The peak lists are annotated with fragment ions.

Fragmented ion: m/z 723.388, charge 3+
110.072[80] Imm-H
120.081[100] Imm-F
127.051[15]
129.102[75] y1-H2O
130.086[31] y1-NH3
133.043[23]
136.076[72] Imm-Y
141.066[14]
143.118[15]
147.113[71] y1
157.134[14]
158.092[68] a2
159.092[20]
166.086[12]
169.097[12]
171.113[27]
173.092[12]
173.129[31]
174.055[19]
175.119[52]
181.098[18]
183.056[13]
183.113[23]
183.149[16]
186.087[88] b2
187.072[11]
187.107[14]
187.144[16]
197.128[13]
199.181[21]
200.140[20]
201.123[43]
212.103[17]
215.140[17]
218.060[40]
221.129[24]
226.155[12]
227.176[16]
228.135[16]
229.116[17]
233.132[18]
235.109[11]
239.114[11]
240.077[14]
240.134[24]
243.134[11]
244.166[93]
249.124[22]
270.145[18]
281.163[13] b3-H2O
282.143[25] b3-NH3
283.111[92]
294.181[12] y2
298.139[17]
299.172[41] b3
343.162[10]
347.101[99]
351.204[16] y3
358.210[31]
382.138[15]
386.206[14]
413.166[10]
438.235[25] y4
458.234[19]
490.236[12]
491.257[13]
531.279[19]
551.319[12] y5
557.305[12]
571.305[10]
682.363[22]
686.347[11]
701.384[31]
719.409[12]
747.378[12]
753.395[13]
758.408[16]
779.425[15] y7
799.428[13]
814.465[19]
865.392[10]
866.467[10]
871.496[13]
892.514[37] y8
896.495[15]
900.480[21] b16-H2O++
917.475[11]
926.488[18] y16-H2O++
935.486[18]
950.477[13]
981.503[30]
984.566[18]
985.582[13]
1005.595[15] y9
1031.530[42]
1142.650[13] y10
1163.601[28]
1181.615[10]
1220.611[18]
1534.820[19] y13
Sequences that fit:
* NALPTHTQYHILEVLSGFK	0.99
Theoretical neutral mass: 2167.1426 Da | Intensity explained: 35% | Measured neutral mass: 2167.142 Da | Order not fixed by the main ion series: N1-A2, P4-H6, T7-Y9, E13-V14

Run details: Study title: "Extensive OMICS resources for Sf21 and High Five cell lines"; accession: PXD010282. Species in the dataset: Spodoptera frugiperda and Trichoplusia ni. Conditions of this sample: strain: Sf21; material: cells; extract: tryptic peptides, high pH reversed-phase prefractionated; method: MaxQuant Andromeda peak list, HCD FTMS. The proteins were cleaved with trypsin. Fragment m/z values are singly charged equivalents where a charge could be assigned, and as recorded otherwise.